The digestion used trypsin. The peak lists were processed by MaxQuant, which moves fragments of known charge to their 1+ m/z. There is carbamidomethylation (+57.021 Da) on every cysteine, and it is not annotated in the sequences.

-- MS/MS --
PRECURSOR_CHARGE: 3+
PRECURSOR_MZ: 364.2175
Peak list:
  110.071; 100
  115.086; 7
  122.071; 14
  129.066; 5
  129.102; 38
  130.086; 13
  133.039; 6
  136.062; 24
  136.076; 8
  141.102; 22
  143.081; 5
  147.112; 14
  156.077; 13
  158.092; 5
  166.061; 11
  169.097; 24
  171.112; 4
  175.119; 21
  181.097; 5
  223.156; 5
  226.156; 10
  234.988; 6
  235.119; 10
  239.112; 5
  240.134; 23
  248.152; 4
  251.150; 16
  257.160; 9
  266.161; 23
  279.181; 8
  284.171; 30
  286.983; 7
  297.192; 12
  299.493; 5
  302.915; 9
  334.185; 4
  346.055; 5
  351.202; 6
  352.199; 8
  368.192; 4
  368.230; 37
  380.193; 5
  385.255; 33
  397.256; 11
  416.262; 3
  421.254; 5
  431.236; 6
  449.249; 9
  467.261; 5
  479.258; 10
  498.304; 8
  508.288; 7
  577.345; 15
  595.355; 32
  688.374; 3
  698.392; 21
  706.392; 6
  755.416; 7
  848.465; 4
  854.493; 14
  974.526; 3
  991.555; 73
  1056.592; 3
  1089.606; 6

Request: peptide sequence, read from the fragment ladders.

The precursor sits at m/z 364.2175 with charge 3+, so the neutral mass is 1089.631 Da.

y ladder, read from the C-terminal end, beginning with water plus a proton (19.018):
y1 147.112: +128.094 = K
y2 284.171: +137.059 = H
y3 397.256: +113.085 = L/I
y4 498.304: +101.048 = T
y5 595.355: +97.051 = P
Last y ion to MH+: 495.28 = a stretch of undetermined residues

The b-ion series, read from the N-terminus, with a start of 1.007 (one proton):
b2 226.156: +225.149 = possibly K + P (order not shown)
b3 297.192: +71.036 = A
b4 368.230: +71.038 = A

From b 368.230, y 595.355 and the neutral mass: 128.06 = Q

Reading, N- to C-terminus: <gap 225.149>AAQPTLHK (unresolved stretches are given as masses). Leu and Ile weigh the same, so both are written L.

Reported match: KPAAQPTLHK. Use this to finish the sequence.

- KP: calculated 225.148, observed 225.149
Whole peptide: calculated 1089.629 Da, measured 1089.631.

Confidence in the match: confident, 99%
Labelled peaks: 147.112: y1+; 284.171: y2+; 397.256: y3+; 498.304: y4+; 595.355: y5+; 226.156: b2+; 297.192: b3+; 368.230: b4+; 129.102: y1-H2O+; 130.086: y1-NH3+; 266.161: y2-H2O+; 577.345: y5-H2O+; 706.392: y6-NH3+; 848.465: y8-NH3+; 279.181: b3-H2O+; 351.202: b4-NH3+; 479.258: b5-NH3+; 240.134: b5-NH3++; 334.185: int(TLH-H2O); 352.199: int(TLH); 368.192: int(PAAQ); 449.249: int(PTLH); 110.071: imm H